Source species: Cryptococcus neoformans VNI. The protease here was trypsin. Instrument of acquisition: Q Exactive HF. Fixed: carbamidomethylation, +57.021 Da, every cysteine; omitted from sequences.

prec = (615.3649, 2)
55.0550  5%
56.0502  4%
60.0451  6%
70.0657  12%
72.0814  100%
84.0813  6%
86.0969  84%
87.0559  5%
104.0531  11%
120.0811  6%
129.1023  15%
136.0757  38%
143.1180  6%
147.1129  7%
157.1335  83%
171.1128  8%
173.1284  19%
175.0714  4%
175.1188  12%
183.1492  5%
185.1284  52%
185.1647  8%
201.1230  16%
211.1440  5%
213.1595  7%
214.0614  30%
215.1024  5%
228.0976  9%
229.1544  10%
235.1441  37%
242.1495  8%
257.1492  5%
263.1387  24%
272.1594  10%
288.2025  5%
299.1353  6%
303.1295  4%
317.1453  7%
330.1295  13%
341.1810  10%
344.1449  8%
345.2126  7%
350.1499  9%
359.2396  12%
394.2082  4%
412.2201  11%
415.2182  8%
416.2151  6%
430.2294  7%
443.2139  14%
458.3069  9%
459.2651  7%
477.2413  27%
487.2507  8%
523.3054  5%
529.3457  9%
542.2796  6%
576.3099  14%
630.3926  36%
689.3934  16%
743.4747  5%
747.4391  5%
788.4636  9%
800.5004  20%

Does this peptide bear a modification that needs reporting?
Negative.

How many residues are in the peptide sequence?
Its length is 13 residues.

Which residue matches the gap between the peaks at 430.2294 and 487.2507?
The separation is 57.0213, consistent with glycine (G) at residue mass 57.0215.

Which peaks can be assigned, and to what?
{"60.0451": "imm S", "72.0814": "imm V", "86.0969": "imm L/I", "143.1180": "internal GI-CO", "157.1335": "a2", "171.1128": "internal GI", "173.1284": "internal IS-CO", "175.0714": "internal SS", "175.1188": "y1", "185.1284": "b2", "201.1230": "internal IS", "242.1495": "internal AGI", "272.1594": "b3", "288.2025": "y2", "303.1295": "internal SSAG", "341.1810": "b4-H2O", "359.2396": "y3", "412.2201": "b5-H2O", "430.2294": "b5", "458.3069": "y4", "487.2507": "b6", "523.3054": "y11^2", "529.3457": "y5", "630.3926": "y6", "743.4747": "y7", "800.5004": "y8"}

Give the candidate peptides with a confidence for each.
AISSAGITAVAIR (confidence 99%)